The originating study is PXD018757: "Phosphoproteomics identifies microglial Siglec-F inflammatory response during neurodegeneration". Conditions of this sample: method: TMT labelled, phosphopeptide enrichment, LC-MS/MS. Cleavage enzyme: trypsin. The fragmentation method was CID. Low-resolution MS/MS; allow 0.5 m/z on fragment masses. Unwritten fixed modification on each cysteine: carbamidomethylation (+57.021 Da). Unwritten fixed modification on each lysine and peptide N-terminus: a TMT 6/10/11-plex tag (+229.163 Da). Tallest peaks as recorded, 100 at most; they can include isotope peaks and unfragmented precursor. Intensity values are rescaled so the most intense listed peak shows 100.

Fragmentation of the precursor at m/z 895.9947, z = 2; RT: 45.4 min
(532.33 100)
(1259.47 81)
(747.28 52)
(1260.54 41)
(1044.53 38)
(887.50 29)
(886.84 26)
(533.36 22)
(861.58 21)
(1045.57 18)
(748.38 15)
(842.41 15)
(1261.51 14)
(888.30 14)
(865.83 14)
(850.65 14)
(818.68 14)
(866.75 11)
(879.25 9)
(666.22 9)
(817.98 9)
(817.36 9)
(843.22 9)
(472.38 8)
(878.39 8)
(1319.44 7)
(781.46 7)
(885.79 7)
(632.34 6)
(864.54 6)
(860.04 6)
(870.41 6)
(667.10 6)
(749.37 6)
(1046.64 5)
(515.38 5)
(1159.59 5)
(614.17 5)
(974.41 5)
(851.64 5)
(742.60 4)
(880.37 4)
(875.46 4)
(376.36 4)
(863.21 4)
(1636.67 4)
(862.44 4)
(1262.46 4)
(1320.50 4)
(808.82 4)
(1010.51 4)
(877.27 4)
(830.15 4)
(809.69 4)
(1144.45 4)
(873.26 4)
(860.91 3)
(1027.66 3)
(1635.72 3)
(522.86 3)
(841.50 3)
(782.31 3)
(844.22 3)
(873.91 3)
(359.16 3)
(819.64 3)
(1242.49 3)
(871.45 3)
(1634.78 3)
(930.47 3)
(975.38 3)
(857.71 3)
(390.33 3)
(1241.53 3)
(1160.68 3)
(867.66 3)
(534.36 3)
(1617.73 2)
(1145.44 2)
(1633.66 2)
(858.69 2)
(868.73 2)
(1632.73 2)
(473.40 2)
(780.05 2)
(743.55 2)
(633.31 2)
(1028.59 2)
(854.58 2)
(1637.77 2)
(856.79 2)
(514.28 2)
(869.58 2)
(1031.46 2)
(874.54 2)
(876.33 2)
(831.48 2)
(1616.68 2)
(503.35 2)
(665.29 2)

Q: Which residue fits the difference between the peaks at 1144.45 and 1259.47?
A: Measured gap 115.02 versus residue mass 115.03: a match to aspartate (D).

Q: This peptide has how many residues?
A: Its length is 11 residues.

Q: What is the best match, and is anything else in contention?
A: CLEDNLGIDKR (0.99)

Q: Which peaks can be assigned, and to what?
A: 532.33 (y2+), 817.36 (y5+), 930.47 (y6+), 1044.53 (y7+), 1159.59 (y8+), 503.35 (b2+), 632.34 (b3+), 747.28 (b4+), 861.58 (b5+), 974.41 (b6+), 1031.46 (b7+), 1144.45 (b8+), 1259.47 (b9+), 1616.68 (b10+), 515.38 (y2-NH3+), 614.17 (b3-H2O+), 1241.53 (b9-H2O+), 1242.49 (b9-NH3+), 886.84 (precursor-H2O++), 533.36 (y2+ isotope), 633.31 (b3+ isotope), 748.38 (b4+ isotope), 862.44 (b5+ isotope), 975.38 (b6+ isotope), 1045.57 (y7+ isotope), 1145.44 (b8+ isotope), 1160.68 (y8+ isotope), 1260.54 (b9+ isotope)

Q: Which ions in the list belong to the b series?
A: b2, b3, b4, b5, b6, b7, b8, b9 and b10.

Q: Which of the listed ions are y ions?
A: y2, y5, y6, y7 and y8.

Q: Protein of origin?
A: Excitatory amino acid transporter 2 (Slc1a2, P43006), residues 373 to 383 (other genes whose proteins hold it: 1).

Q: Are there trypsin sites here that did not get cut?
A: 1 found, after K10.